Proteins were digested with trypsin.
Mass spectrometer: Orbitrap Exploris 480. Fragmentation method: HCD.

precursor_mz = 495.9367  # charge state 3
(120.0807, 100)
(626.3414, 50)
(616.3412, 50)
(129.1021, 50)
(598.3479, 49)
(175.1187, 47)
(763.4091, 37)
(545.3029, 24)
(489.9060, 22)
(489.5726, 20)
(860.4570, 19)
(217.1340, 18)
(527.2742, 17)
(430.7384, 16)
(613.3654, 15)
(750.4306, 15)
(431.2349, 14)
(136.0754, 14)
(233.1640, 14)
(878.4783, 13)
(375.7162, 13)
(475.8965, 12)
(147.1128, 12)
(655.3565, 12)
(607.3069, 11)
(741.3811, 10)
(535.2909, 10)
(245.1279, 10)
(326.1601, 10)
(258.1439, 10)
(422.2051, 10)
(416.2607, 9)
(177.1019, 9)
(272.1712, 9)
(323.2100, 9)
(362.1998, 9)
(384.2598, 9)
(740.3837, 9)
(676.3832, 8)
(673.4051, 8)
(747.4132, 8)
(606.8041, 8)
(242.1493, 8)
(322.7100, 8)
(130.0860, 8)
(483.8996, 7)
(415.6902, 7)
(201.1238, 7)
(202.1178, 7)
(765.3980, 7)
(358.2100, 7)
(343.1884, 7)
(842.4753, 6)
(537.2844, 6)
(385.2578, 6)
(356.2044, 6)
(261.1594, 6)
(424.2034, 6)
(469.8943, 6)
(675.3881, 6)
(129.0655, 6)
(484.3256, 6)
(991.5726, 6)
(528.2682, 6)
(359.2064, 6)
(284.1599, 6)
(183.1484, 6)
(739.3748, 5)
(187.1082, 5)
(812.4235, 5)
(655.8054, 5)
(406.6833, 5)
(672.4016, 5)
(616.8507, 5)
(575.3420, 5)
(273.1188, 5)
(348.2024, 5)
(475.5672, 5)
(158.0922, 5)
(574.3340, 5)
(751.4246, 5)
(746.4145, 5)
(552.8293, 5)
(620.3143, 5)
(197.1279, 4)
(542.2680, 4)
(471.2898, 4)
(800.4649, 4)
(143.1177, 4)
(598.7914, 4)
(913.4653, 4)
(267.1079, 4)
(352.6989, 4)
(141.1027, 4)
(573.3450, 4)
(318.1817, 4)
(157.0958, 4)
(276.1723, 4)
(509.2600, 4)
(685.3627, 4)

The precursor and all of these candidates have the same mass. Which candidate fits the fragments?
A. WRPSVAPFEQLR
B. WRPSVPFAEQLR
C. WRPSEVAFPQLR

Choice B, WRPSVPFAEQLR.

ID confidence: 0.99
Fragment ions:
mz,ion
120.0807,Imm-F
626.3414,b5
616.3412,y5
598.3479,a5
175.1187,y1
763.4091,y6
545.3029,y4
860.4570,y7
527.2742,b4
430.7384,y7^2
326.1601,b2-NH3
416.2607,y3
362.1998,b6^2
343.1884,b2
284.1599,internal PSV
158.0922,y1-NH3
509.2600,b4-H2O